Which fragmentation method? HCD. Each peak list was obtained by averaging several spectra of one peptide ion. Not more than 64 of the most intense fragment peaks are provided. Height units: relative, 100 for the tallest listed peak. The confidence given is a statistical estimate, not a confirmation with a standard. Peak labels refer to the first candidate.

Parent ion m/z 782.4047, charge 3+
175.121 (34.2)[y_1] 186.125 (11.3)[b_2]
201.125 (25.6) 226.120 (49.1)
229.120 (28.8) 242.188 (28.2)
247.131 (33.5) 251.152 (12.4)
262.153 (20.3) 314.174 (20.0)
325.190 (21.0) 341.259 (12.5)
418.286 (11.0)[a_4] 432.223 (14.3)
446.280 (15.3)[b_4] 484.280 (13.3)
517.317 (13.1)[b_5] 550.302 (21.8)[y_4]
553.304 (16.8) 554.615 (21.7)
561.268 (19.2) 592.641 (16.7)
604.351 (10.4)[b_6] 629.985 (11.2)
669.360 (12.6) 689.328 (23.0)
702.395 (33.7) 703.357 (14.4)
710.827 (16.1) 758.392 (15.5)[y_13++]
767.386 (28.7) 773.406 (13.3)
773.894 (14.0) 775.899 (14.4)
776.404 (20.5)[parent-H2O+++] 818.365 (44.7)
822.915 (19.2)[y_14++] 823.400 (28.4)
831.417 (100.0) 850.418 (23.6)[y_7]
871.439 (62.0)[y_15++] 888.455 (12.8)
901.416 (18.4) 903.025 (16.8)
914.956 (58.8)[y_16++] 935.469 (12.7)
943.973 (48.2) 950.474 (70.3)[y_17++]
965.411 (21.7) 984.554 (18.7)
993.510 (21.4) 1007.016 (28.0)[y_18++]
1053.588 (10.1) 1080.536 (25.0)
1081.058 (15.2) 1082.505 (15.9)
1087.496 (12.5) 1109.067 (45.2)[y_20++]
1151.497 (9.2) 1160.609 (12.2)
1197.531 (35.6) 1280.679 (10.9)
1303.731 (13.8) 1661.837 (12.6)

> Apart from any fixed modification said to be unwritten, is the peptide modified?
No reportable modification.

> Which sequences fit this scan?
KGFLASPENPQGIRGQDEFVR
Chance of being right: 99%

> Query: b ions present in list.
b2, b4, b5 and b6.

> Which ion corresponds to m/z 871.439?
For m/z 871.439, the assignment is y_15++: the last 15 residues (PENPQGIRGQDEFVR), charge 2+.

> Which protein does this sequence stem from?
Biotin sulfoxide reductase (bisC, P20099), residues 64 to 84.